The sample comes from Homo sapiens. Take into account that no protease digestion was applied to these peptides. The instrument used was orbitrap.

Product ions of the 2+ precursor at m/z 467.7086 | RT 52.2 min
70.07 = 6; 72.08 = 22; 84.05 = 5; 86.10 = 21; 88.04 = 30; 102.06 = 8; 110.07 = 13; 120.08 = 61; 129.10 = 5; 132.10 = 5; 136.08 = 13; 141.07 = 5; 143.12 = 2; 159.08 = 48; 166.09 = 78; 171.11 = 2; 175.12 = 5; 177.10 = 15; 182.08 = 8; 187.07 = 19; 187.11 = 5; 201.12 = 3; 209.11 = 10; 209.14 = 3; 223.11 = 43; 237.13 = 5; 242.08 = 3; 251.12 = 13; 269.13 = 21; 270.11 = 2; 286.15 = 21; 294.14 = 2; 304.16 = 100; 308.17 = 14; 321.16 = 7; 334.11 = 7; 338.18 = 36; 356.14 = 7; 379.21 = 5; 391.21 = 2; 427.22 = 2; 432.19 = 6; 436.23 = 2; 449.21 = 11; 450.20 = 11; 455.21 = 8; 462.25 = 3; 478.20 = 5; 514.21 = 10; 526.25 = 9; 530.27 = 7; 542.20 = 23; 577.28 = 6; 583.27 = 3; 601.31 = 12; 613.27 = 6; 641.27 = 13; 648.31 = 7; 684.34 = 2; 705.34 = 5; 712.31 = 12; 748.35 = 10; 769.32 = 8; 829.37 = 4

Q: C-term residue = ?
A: Phenylalanine, F.

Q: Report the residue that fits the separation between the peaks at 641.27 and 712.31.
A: Difference 71.04, in line with alanine (A) (residue mass 71.04).

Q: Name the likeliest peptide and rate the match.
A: DAM[Oxidation]AHVAGF
Match confidence: 99%

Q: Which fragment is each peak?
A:
immonium V	72.08
a1+	88.04
immonium H	110.07
immonium F	120.08
int VA-CO	143.12
a2+	159.08
y1+	166.09
int VA	171.11
b2+	187.07
int HV-CO	209.14
y2+	223.11
int HV	237.13
b3-CH4SO+	270.11
y3+	294.14
int AHV	308.17
b3+	334.11
int M[Oxidation]AH	356.14
int AHVA	379.21
int M[Oxidation]AHV	455.21
b5-CH4SO+	478.20
a5+	514.21
y5+	530.27
b5+	542.20
b6-CH4SO+	577.28
y6+	601.31
a6+	613.27
b6+	641.27
b7-CH4SO+	648.31
b8-CH4SO+	705.34
b7+	712.31
y7+	748.35
b8+	769.32

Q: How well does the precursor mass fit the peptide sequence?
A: Theory gives m/z 467.7080; the error is then +1.3 ppm.

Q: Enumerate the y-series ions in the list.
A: y1, y2, y3, y5, y6 and y7.

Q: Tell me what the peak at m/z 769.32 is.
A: m/z 769.32 is labelled b8+, which refers to the first 8 residues (DAMAHVAG), charge 1+.

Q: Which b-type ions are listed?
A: b2, b3, b5, b6, b7 and b8.